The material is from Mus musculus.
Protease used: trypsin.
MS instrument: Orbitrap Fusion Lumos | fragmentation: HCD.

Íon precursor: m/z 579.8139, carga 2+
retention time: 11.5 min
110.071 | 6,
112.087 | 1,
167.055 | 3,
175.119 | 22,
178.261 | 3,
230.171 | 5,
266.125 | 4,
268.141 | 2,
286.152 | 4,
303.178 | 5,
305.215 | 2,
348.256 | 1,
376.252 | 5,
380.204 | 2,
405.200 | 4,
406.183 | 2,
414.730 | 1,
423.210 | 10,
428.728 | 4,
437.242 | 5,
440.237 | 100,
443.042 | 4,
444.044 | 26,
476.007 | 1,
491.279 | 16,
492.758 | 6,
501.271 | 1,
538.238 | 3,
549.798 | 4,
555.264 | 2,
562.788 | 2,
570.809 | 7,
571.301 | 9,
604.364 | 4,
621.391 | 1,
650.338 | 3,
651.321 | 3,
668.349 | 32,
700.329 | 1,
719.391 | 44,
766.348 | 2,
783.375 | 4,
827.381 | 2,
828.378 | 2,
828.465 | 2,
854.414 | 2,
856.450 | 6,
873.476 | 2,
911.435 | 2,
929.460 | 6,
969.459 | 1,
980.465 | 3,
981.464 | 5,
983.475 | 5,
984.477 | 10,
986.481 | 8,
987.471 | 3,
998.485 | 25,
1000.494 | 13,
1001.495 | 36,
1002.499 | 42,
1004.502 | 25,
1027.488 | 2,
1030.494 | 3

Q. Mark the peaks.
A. [(175.119, "y1 +R"), (303.178, "y2 +Q"), (440.237, "y3 +H"), (555.264, "y4 +D"), (668.349, "y5 +L"), (783.375, "y6 +D"), (376.252, "b1 +[+304.2071]-A"), (491.279, "b2 +D"), (604.364, "b3 +L"), (719.391, "b4 +D"), (856.450, "b5 +H"), (428.728, "b5²⁺"), (492.758, "b6²⁺ +Q"), (286.152, "y2-NH3"), (423.210, "y3-NH3"), (538.238, "y4-NH3"), (650.338, "y5-H2O"), (651.321, "y5-NH3"), (766.348, "y6-NH3"), (348.256, "a1"), (570.809, "precursor-H2O²⁺"), (571.301, "precursor-NH3²⁺"), (266.125, "internal HQ"), (110.071, "Imm-H"), (112.087, "Imm-R-NH3"), (305.215, "tag ion")]

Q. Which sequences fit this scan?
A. [+304.2071]-ADLDHQR, 99%

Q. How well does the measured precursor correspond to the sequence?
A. The m/z calculates to 579.8130, so the error is +1.6 ppm.

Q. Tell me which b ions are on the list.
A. b1, b2, b3, b4, b5 and b6.

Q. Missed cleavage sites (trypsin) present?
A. No missed cleavages.

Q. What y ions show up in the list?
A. y1, y2, y3, y4, y5 and y6.